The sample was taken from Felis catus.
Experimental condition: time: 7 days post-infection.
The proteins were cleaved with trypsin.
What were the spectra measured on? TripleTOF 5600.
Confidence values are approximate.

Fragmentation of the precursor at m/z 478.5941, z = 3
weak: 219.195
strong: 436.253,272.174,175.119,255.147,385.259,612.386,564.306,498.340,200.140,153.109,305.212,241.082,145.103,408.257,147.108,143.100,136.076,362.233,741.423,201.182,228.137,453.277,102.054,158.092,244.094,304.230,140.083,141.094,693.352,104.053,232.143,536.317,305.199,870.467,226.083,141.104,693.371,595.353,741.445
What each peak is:
y1 +R	175.119
y2 +P	272.174
y3 +I	385.259
y4 +I	498.340
y5 +N	612.386
y6 +E	741.423
y7 +E	870.467
b1 +[iTRAQ8plex]-M	436.253
b2 +Q	564.306
b3 +E	693.352
y1-17	158.092
y2-17	255.147
y5-17	595.353
a1	408.257
a2	536.317
internal-EN-18	226.083
internal-EN	244.094
immonium E	102.054
immonium M	104.053
tag ion	305.212
Rank 1: [iTRAQ8plex]-MQEENIIPR, 99%
PTMs: an iTRAQ 8-plex tag on the N-terminus
Bonds covered: 8 of 8
Species: Felis catus
Neutral mass: 1432.760 Da